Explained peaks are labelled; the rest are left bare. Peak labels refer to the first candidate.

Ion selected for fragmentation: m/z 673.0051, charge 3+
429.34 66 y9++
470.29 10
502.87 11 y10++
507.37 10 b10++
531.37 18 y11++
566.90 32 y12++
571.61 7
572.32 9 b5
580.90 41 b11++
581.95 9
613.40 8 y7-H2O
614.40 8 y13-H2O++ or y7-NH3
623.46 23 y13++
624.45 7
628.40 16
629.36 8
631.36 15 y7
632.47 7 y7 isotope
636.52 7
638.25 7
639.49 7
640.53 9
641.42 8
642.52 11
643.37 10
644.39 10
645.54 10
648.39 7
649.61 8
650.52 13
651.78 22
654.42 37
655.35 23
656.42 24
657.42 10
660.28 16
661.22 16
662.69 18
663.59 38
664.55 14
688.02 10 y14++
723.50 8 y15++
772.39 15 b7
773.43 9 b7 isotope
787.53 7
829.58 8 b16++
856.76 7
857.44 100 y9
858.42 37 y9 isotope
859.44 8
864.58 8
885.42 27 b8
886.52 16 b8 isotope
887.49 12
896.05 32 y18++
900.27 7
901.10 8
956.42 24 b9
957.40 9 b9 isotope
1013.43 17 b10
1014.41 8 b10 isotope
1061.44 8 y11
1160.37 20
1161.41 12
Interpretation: LITDEAELAGM[+15.9949]PESALAAAK - 0.99
Modifications: oxidation on M11; Molecular formula: C86H145N21O32S; Backbone bonds with an ion: 10 of 19; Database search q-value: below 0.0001; Order taken from the database: T3-E5, P12-E13, S14-L16, A17-K20

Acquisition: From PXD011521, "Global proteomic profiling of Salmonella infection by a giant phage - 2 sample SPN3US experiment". The study profiles the proteome of Salmonella enterica serovar Typhimurium cells infected with the giant phage SPN3US. It compares them with an uninfected culture at 20 minutes post infection. Each sample's gel lane was cut into six slices that were analysed separately. Cells pelleted and boiled in SDS buffer; SDS-PAGE with six gel slices per lane; TCEP reduction, iodoacetamide alkylation, trypsin digestion; label-free HPLC-ESI-MS/MS on an LTQ Orbitrap Velos Pro. Proteolytic enzyme: trypsin. Data acquired on LTQ Orbitrap Velos. Expect fragment mass errors of up to 0.5 m/z.